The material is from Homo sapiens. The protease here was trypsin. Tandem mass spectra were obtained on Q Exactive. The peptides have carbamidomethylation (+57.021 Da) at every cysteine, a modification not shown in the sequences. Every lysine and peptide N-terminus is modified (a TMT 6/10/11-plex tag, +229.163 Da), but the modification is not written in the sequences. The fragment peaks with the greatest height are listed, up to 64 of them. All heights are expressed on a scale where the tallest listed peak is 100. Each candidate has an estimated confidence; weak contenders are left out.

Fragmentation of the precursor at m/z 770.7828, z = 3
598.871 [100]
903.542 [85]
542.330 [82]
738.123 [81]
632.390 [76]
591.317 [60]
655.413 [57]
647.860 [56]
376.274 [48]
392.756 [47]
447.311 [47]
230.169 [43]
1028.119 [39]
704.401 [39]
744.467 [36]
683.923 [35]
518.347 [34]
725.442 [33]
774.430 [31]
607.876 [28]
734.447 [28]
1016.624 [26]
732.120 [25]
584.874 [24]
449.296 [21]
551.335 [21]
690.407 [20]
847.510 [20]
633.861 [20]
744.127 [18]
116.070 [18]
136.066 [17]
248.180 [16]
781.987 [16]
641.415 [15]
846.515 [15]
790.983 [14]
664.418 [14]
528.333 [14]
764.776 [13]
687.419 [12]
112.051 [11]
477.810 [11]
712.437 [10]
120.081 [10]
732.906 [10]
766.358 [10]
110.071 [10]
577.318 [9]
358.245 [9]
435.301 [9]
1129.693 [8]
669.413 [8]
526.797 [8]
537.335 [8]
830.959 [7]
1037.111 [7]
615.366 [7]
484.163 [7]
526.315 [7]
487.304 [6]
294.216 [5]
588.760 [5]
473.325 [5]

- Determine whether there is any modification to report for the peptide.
  Yes, it carries phosphorylation on S3.

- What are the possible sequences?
  KQS(+79.97)LGELIGTLNAAK
Posterior probability: 99%

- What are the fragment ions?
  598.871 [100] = b7-H3PO4++
903.542 [85] = y7+
542.330 [82] = b6-H3PO4++
738.123 [81] = parent-H3PO4+++
632.390 [76] = y4+
591.317 [60] = b6++
655.413 [57] = b8-H3PO4++
647.860 [56] = b7++
376.274 [48] = y1+
392.756 [47] = b3-H3PO4++
447.311 [47] = y2+
230.169 [43] = whole tag
1028.119 [39] = unassigned
704.401 [39] = b8++
744.467 [36] = unassigned
683.923 [35] = b9-H3PO4++
518.347 [34] = y3+
725.442 [33] = unassigned
774.430 [31] = b10-H2O++
607.876 [28] = unassigned
734.447 [28] = b10-H3PO4++
1016.624 [26] = y8+
732.120 [25] = unassigned
584.874 [24] = unassigned
449.296 [21] = b4-H3PO4++
551.335 [21] = unassigned
690.407 [20] = unassigned
847.510 [20] = unassigned
633.861 [20] = unassigned
744.127 [18] = unassigned
116.070 [18] = unassigned
136.066 [17] = unassigned
248.180 [16] = unassigned
781.987 [16] = unassigned
641.415 [15] = unassigned
846.515 [15] = y6+
790.983 [14] = b11-H3PO4++
664.418 [14] = unassigned
528.333 [14] = unassigned
764.776 [13] = parent-H2O+++
687.419 [12] = unassigned
112.051 [11] = unassigned
477.810 [11] = b5-H3PO4++
712.437 [10] = unassigned
120.081 [10] = unassigned
732.906 [10] = b9++
766.358 [10] = unassigned
110.071 [10] = unassigned
577.318 [9] = unassigned
358.245 [9] = b2++
435.301 [9] = unassigned
1129.693 [8] = unassigned
669.413 [8] = unassigned
526.797 [8] = b5++
537.335 [8] = unassigned
830.959 [7] = unassigned
1037.111 [7] = unassigned
615.366 [7] = y4-NH3+
484.163 [7] = unassigned
526.315 [7] = unassigned
487.304 [6] = unassigned
294.216 [5] = b1++
588.760 [5] = unassigned
473.325 [5] = unassigned